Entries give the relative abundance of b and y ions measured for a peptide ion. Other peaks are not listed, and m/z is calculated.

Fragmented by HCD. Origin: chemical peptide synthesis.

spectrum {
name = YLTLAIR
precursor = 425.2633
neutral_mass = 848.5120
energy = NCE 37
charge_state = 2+
#mz;relative abundance;ion
175.119;59;y1
236.666;1;y4^2+
277.155;13;b2
288.203;10;y2
359.240;34;y3
378.202;2;b3
472.324;29;y4
573.372;100;y5
686.456;18;y6
}

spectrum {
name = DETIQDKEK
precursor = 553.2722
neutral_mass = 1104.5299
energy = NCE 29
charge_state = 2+
#mz;relative abundance;ion
147.113;23;y1
245.077;68;b2
276.155;16;y2
346.124;31;b3
431.237;58;y7^2+
495.759;20;y8^2+
647.336;52;y5
760.420;43;y6
861.468;100;y7
}

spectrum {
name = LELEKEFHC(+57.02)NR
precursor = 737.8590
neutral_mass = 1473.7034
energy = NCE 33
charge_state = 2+
#mz;relative abundance;ion
175.119;16;y1
243.134;100;b2
289.162;7;y2
356.218;19;b3
367.164;2;y5^2+
449.193;30;y3
485.261;9;b4
495.732;39;y7^2+
560.254;20;y8^2+
586.251;50;y4
613.356;3;b5
616.796;71;y9^2+
681.317;25;y10^2+
733.320;71;y5
742.398;13;b6
862.362;80;y6
889.467;5;b7
990.457;55;y7
1026.526;3;b8
1119.500;35;y8
1232.584;23;y9
1361.627;2;y10
}

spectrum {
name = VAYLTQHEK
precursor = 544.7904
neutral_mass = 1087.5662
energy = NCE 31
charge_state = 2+
#mz;relative abundance;ion
147.113;7;y1
171.113;55;b2
276.155;9;y2
321.664;2;y5^2+
334.176;36;b3
378.206;13;y6^2+
413.214;35;y3
447.260;2;b4
459.738;66;y7^2+
495.256;39;y8^2+
541.273;13;y4
548.308;1;b5
642.321;100;y5
676.366;1;b6
755.405;67;y6
813.425;2;b7
918.468;77;y7
942.468;2;b8
989.505;30;y8
}

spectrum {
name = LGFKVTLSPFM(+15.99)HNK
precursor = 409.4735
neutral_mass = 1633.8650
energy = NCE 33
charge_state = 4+
#mz;relative abundance;ion
147.113;24;y1
171.113;30;b2
261.156;44;y2
263.795;2;y6^3+
273.129;2;y4^2+
318.181;4;b3
323.700;3;b6^2+
346.663;7;y5^2+
395.189;100;y6^2+
397.206;1;y10^3+
398.215;58;y3
423.758;5;b8^2+
438.705;39;y7^2+
439.904;3;y11^3+
446.276;6;b4
472.284;2;b9^2+
495.247;4;y8^2+
507.934;3;y13^3+
545.250;37;y4
545.345;8;b5
545.771;9;y9^2+
595.305;6;y10^2+
646.392;71;b6
659.353;5;y11^2+
692.318;44;y5
759.476;6;b7
789.371;75;y6
846.508;3;b8
876.403;26;y7
989.487;7;y8
1090.535;4;y9
}

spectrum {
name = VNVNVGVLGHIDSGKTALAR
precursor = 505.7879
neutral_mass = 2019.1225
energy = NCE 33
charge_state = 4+
#mz;relative abundance;ion
175.119;15;y1
214.119;100;b2
246.156;7;y2
313.187;9;b3
359.240;11;y3
390.219;1;y11^3+
402.240;10;y8^2+
409.226;1;y12^3+
427.230;4;b4
430.277;16;y4
446.921;5;y13^3+
459.754;4;y9^2+
479.944;1;y14^3+
497.276;1;b15^3+
498.951;11;y15^3+
516.296;10;y10^2+
526.298;2;b5
531.325;27;y5
531.974;2;y16^3+
584.825;25;y11^2+
613.336;45;y12^2+
659.420;2;y6
669.878;53;y13^2+
716.441;7;y7
719.412;15;y14^2+
747.923;81;y15^2+
797.457;25;y16^2+
803.473;20;y8
854.479;24;y17^2+
918.500;42;y9
1031.584;24;y10
1168.643;2;y11
1225.665;9;y12
1338.749;2;y13
}